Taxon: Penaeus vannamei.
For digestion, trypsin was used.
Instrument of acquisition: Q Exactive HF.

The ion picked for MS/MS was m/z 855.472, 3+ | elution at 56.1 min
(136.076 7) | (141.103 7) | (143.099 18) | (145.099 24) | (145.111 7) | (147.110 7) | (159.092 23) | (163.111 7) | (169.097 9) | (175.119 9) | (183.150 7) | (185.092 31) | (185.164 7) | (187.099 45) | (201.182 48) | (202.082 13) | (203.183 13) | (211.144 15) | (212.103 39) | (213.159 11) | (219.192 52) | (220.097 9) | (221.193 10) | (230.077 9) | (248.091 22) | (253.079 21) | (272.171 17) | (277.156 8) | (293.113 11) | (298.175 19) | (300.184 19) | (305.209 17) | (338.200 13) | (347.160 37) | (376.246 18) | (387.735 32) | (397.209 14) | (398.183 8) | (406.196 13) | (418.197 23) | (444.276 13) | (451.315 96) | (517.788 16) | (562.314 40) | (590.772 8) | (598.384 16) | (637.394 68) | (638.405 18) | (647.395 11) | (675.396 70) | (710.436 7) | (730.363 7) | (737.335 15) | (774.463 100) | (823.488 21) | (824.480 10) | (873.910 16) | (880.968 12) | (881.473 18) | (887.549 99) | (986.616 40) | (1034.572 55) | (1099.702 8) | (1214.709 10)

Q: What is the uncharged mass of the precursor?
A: 2563.394 Da, obtained as 3 × (m/z − 1.00728).

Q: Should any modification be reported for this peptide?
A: Yes. Mods: an iTRAQ 8-plex tag on the N-terminus and an iTRAQ 8-plex tag on K17.

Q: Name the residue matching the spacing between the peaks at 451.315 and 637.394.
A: gap=186.079; residue=tryptophan (W); residue mass=186.079

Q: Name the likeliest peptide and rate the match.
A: (+304.21)-AGEIVLVLDNSDPNWWK(+304.21)
Match confidence: near certain, 99%

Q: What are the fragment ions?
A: 159.092 (immonium W), 185.164 (int(IV-CO)), 202.082 (int(NS)), 212.103 (int(PN)), 213.159 (int(IV)), 230.077 (int(DN)), 305.209 (tag ion), 376.246 (b(1)+), 398.183 (int(PNW)), 451.315 (y(1)+), 517.788 (y(5)++), 562.314 (b(3)+), 637.394 (y(2)+), 675.396 (b(4)+), 774.463 (b(5)+), 887.549 (b(6)+), 986.616 (b(7)+), 1034.572 (y(5)+), 1099.702 (b(8)+), 1214.709 (b(9)+)